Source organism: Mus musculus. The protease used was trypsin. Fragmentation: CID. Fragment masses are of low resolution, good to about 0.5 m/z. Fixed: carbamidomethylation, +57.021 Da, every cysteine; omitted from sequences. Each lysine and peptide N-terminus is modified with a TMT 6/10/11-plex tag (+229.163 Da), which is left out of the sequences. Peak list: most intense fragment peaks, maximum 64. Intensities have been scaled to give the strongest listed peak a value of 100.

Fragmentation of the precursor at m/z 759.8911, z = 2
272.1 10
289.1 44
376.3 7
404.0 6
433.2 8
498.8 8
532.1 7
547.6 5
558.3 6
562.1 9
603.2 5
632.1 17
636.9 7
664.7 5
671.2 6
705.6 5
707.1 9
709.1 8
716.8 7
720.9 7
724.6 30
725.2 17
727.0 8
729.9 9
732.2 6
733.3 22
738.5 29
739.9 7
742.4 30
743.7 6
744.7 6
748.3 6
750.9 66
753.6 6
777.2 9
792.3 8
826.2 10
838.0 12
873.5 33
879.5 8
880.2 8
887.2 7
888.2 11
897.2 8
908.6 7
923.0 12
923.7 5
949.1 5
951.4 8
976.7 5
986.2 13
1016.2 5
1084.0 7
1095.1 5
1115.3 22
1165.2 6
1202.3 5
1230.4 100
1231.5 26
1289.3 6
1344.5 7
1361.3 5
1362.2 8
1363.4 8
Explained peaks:
404.0: y3 +DNR
887.2: y7
1016.2: y8 +E
632.1: b3 +SWE
873.5: b5 +QL
986.2: b6 +L
1115.3: b7 +E
1230.4: b8 +D
1344.5: b9 +N
732.2: a4
289.1: y2 or a1
750.9: p-H2O++
1231.5: b8 iso1
Interpretation: SWEQLLEDNR
Match probability: 99%
PTMs: only the fixed ones | Elemental formula: C63[13C]4H104N17[15N]O22 | Precursor error: -0.0 ppm | Intensity explained: 43% | Bond coverage: 7 of 9 | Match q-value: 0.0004 | From protein: tRNA (34-2'-O)-methyltransferase regulator WDR6 (Wdr6, Q99ME2) | Organism: Mus musculus | Observed mass: 1517.768 Da